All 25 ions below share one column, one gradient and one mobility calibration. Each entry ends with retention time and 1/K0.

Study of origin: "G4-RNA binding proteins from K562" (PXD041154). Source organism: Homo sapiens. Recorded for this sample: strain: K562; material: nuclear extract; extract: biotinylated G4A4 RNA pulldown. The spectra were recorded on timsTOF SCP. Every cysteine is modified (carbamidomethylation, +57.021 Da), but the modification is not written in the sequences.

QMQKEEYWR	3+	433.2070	15.7	0.726
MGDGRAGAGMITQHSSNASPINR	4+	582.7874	15.6	0.871
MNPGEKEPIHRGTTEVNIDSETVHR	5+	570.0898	14.4	0.834
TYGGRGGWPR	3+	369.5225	14.2	0.683
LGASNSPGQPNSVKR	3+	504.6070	8.8	0.773
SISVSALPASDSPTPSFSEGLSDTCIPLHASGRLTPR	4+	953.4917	31.5	1.079
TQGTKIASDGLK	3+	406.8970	10.7	0.760
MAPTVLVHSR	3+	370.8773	15.6	0.716
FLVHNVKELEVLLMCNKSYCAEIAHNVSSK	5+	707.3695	35.4	0.926
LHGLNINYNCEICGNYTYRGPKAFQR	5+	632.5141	25.4	0.896
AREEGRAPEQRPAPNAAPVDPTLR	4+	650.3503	13.7	0.911
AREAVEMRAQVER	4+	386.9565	11.5	0.715
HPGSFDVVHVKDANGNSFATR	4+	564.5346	18.3	0.879
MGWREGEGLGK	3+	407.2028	17.8	0.717
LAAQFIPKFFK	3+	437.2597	32.3	0.771
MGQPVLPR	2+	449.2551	17.5	0.792
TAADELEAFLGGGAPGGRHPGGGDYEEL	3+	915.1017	40.9	0.958
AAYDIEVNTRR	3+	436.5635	16.5	0.757
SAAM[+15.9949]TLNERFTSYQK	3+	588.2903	19.4	0.808
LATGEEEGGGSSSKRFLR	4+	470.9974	13.5	0.782
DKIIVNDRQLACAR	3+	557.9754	16.0	0.826
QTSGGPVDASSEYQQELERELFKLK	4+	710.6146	34.9	0.925
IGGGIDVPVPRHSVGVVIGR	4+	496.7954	23.9	0.861
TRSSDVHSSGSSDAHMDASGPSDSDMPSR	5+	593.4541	11.8	0.901
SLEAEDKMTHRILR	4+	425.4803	16.3	0.711